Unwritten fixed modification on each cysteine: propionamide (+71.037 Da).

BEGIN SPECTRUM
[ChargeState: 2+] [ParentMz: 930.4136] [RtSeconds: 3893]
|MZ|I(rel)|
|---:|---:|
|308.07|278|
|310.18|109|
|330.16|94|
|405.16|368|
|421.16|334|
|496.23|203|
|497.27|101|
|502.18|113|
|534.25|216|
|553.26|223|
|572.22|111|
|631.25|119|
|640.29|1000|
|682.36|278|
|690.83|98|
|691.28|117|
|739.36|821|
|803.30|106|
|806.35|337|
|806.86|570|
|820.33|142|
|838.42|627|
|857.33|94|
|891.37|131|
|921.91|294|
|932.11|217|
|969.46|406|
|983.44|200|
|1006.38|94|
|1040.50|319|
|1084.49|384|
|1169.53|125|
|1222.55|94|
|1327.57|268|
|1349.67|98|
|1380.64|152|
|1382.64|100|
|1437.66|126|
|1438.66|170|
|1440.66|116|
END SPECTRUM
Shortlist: {"FTCGPNEAMVVSGFCR": "99%"}
Modified residues: only the fixed ones
Elemental formula: C79H122N22O24S3
Monoisotopic mass: 1858.8164 Da
Error: -2.0 ppm
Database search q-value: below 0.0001
Source protein: Flotillin-1 (FLOT1, O75955)
Position in protein: 3-18
Taxon: Homo sapiens
Peptide ends: one end was not made by the enzyme
Order not shown by the fragments: F1-T2, P5-N6, F14-R16
Annotated peaks:
b3-H2O	405.16
y3	496.23
y4	553.26
y5	640.29
y12++	690.83
b6	691.28
y6	739.36
b7-NH3	803.30
y14++	806.35
y14++ isotope	806.86
b7	820.33
y7	838.42
b8	891.37
parent-NH3++	921.91
y8	969.46
y9	1040.50
y10	1169.53
y12	1380.64
y13	1437.66
y13 isotope	1438.66

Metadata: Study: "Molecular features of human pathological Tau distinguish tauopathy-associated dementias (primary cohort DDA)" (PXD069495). The sample originates from Homo sapiens. Protein cleavage by trypsin. The instrument used was timsTOF Pro.